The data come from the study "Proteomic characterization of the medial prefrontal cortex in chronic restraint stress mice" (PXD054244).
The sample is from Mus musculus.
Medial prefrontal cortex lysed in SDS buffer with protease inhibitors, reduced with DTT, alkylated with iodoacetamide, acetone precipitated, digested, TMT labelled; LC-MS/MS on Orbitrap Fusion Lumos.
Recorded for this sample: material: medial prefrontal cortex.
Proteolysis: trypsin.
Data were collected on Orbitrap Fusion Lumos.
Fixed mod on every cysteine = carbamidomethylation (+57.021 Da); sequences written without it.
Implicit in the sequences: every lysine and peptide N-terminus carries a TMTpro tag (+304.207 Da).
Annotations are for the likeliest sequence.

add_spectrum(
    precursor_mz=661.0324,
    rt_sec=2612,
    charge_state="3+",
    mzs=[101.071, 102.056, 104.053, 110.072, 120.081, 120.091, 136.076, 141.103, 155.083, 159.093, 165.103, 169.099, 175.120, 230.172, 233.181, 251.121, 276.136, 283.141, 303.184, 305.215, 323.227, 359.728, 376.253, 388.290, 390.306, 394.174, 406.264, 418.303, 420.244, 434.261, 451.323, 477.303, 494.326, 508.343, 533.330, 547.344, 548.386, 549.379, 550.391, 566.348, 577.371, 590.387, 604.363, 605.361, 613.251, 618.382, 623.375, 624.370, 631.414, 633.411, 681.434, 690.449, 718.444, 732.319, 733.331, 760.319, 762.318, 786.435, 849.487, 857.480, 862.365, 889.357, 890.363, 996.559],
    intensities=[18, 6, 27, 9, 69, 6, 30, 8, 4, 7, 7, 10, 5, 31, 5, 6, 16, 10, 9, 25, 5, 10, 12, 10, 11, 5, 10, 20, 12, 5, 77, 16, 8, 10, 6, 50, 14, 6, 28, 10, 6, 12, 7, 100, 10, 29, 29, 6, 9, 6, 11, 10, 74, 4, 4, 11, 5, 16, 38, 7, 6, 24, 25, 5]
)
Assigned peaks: y1 451.323; y2 566.348; y3 623.375; y4 786.435; y5 857.480; b1 406.264; b2 477.303; b3 605.361; b4 718.444; b5 849.487; b6 996.559; y3-H2O^2 303.184; a3 577.371; a4 690.449; internal FQ 276.136; imm(Q) 101.071; imm(M) 104.053; imm(F) 120.081; imm(Y) 136.076; whole tag 305.215
Possible identities:
1. TAQIMFQAYGDK (0.99)
Mods: only the fixed ones
Molecular formula: C77[13C]14H143N17[15N]4O25S
Share of listed intensity explained: 54%
Bond coverage: 11 of 11
Observed mass: 1980.075 Da